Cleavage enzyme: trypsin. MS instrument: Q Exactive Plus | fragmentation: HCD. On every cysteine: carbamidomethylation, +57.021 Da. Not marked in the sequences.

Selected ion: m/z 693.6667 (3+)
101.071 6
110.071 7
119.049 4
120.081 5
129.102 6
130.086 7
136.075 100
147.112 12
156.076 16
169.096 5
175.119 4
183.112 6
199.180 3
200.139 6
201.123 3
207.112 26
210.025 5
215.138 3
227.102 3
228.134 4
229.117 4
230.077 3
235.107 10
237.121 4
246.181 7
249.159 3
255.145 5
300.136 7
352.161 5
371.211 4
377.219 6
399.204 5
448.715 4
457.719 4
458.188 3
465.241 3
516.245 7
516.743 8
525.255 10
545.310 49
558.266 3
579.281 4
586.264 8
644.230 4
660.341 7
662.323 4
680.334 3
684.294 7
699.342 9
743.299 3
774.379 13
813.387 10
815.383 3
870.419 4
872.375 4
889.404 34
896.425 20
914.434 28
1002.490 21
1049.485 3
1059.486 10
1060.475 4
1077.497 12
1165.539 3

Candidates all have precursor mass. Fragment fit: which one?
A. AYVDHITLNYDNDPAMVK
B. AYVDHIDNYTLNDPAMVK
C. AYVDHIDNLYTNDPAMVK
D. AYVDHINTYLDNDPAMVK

Candidate D. Tally of matched b and y ions: 10 for A, 9 for B, 9 for C and 15 for D.

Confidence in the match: confident
Peaks accounted for: y(1) at 147.11, y(2) at 246.18, y(3) at 377.22, y(5) at 545.31, y(6) at 660.34, y(7) at 774.38, y(8) at 889.40, y(9) at 1002.49, b(2) at 235.11, b(5) at 586.26, b(6) at 699.34, b(7) at 813.39, b(8) at 914.43, b(8)²⁺ at 457.72, b(9) at 1077.50, y(1)-H2O at 129.10, y(1)-NH3 at 130.09, y(8)-NH3 at 872.38, b(8)-H2O at 896.43, b(8)-H2O²⁺ at 448.72, b(9)-H2O at 1059.49, b(9)-NH3 at 1060.48, a(2) at 207.11, a(5) at 558.27, int(PA) at 169.10, int(IN-CO) at 200.14, int(LD-CO) at 201.12, int(IN) at 228.13, int(LD) at 229.12, int(DN) at 230.08, int(PAM) at 300.14, int(VDH) at 352.16, int(PAMV) at 399.20, int(LDND) at 458.19, int(VDHI) at 465.24, imm. H at 110.07, imm. Y at 136.08